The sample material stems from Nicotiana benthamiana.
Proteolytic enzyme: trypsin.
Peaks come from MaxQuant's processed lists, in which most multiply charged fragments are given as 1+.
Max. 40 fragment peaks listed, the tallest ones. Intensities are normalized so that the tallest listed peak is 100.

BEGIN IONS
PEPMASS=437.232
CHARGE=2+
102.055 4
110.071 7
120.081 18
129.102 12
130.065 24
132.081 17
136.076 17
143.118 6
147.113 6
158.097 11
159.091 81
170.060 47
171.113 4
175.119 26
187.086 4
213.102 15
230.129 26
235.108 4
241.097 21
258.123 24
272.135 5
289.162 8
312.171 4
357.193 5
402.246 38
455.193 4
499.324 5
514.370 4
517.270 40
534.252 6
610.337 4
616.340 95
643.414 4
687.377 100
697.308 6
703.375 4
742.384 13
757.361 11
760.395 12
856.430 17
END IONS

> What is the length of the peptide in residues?
Residues: 7.

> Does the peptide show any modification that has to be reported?
None to report.

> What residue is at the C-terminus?
Arginine, i.e. R.

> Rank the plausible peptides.
WAVDLNR, 99%

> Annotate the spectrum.
687.377 y6, 616.340 y5, 159.091 immonium W, 517.270 y4, 402.246 y3, 230.129 a2, 175.119 y1, 258.123 b2, 289.162 y2, 143.118 int. AV-CO, 272.135 y2-NH3, 357.193 b3, 171.113 int. AV